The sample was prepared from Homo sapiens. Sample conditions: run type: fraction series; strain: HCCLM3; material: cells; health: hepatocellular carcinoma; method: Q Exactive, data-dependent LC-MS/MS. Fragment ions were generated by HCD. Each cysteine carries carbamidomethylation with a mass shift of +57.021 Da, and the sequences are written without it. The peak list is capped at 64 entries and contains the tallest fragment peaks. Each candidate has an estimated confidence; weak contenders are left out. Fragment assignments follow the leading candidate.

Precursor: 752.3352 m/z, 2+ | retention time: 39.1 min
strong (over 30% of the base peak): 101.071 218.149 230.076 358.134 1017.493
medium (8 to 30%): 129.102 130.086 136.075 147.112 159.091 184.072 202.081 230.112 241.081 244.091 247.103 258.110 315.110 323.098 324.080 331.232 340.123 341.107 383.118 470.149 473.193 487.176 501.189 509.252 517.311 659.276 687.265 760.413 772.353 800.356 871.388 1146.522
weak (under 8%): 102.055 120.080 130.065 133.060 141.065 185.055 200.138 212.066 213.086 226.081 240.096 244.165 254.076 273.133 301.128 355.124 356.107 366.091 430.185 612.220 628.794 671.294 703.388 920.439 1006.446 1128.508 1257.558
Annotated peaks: 147.112 [y1 +K] | 218.149 [y2 +A] | 331.232 [y3 +L] | 517.311 [y4 +W] | 703.388 [y5 +W] | 760.413 [y6 +G] | 920.439 [y7 +C] | 1017.493 [y8 +P] | 509.252 [y8^2] | 230.076 [b2 +ND] | 358.134 [b3 +Q] | 487.176 [b4 +E] | 129.102 [y1-H2O] | 130.086 [y1-NH3] | 200.138 [y2-H2O] | 1257.558 [y10-NH3] | 628.794 [y10-H2O^2] | 212.066 [b2-H2O] | 340.123 [b3-H2O] | 341.107 [b3-NH3] | 470.149 [b4-NH3] | 202.081 [a2] | 244.091 [internal-DQ] | 315.110 [internal-PCG] | 430.185 [internal-GWW] | 501.189 [internal-PCGW] | 687.265 [internal-PCGWW] | 800.356 [internal-PCGWWL] | 101.071 [immonium Q] | 102.055 [immonium E] | 159.091 [immonium W]
Possible peptides:
1) NDQEPCGWWLAK (99%)
Chemical formula: C67H94N18O20S
Theoretical neutral mass: 1502.6612 Da
Mass error: -3.6 ppm
Matched intensity: 68%
Bond coverage: 10 of 11
From protein: RNA-binding protein FXR1 (FXR1, P51114)
Residues: 72-83
Taxon: Homo sapiens
Measured neutral mass: 1502.656 Da
Order not fixed by the main ion series: N1-D2